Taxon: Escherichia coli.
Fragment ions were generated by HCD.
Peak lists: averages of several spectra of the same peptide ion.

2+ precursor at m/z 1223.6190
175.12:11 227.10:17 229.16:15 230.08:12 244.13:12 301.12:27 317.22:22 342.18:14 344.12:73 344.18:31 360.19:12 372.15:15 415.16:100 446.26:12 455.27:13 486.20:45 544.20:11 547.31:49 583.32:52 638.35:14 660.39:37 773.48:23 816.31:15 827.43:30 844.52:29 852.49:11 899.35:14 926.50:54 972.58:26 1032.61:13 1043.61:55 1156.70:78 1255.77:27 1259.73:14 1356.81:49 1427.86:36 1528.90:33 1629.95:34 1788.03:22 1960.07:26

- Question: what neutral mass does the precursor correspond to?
  Applying (m/z − 1.00728) × 2 yields 2445.223 Da.

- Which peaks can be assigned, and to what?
  317.22 [y3 +GLK]; 446.26 [y4 +E]; 547.31 [y5 +T]; 660.39 [y6 +I]; 773.48 [y7 +I]; 844.52 [y8 +A]; 972.58 [y9 +Q]; 1043.61 [y10 +A]; 1156.70 [y11 +L]; 1255.77 [y12 +V]; 1356.81 [y13 +T]; 1427.86 [y14 +A]; 1528.90 [y15 +T]; 1629.95 [y16 +T]; 1788.03 [y18 +GT]; 1960.07 [y20 +GD]; 544.20 [b6]; 230.08 [int. GDG]; 301.12 [int. AGDG]; 344.18 [int. ITE]

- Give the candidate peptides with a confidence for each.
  {"AND[+43.9898]AAGDGTTTATVLAQAIITEGLK": "almost certain, 99%"}

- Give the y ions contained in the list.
  y3, y4, y5, y6, y7, y8, y9, y10, y11, y12, y13, y14, y15, y16, y18 and y20.